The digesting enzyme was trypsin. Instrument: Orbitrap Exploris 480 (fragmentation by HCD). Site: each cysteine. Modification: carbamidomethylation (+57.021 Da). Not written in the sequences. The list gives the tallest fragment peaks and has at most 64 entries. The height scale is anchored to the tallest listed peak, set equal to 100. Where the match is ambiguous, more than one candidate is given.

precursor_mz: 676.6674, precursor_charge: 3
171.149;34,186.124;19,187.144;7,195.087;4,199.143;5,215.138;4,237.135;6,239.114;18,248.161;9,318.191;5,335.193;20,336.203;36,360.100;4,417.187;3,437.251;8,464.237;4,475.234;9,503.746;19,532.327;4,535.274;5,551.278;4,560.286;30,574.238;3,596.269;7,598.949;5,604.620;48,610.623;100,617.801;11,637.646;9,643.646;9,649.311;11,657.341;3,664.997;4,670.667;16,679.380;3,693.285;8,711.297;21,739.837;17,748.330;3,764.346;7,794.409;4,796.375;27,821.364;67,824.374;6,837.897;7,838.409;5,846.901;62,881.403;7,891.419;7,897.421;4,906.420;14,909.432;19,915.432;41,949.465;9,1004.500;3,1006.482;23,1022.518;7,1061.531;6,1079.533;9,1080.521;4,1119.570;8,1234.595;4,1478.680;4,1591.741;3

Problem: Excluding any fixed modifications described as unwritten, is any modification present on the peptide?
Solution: No, nothing to report.

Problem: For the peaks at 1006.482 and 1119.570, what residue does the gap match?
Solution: The residue matching the gap of 113.088 is leucine or isoleucine (L/I), residue mass 113.084.

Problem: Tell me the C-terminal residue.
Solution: That is lysine (K).

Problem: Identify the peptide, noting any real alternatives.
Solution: VVHTLEDDLGKGDNAESTK, 99%

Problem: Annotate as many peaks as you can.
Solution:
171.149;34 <a2>,186.124;19 <int GK>,187.144;7 <int TL-CO>,195.087;4 <unassigned>,199.143;5 <b2>,215.138;4 <int TL>,237.135;6 <int VH>,239.114;18 <int HT>,248.161;9 <y2>,318.191;5 <b3-H2O>,335.193;20 <y3>,336.203;36 <b3>,360.100;4 <unassigned>,417.187;3 <unassigned>,437.251;8 <b4>,464.237;4 <y4>,475.234;9 <y9^2+>,503.746;19 <y10^2+>,532.327;4 <b5-H2O>,535.274;5 <y5>,551.278;4 <y11-H2O^2+>,560.286;30 <y11^2+>,574.238;3 <unassigned>,596.269;7 <unassigned>,598.949;5 <unassigned>,604.620;48 <unassigned>,610.623;100 <y17^3+>,617.801;11 <y12^2+>,637.646;9 <unassigned>,643.646;9 <y18^3+>,649.311;11 <y6>,657.341;3 <unassigned>,664.997;4 <unassigned>,670.667;16 <prec-H2O^3+>,679.380;3 <b6>,693.285;8 <unassigned>,711.297;21 <unassigned>,739.837;17 <y14^2+>,748.330;3 <unassigned>,764.346;7 <y7>,794.409;4 <b7>,796.375;27 <y15^2+>,821.364;67 <y8>,824.374;6 <unassigned>,837.897;7 <y16-H2O^2+>,838.409;5 <b16-H2O^2+>,846.901;62 <y16^2+>,881.403;7 <unassigned>,891.419;7 <b8-H2O>,897.421;4 <unassigned>,906.420;14 <y17-H2O^2+>,909.432;19 <b8>,915.432;41 <y17^2+>,949.465;9 <y9>,1004.500;3 <b9-H2O>,1006.482;23 <y10>,1022.518;7 <b9>,1061.531;6 <b10-H2O>,1079.533;9 <b10>,1080.521;4 <unassigned>,1119.570;8 <y11>,1234.595;4 <y12>,1478.680;4 <y14>,1591.741;3 <y15>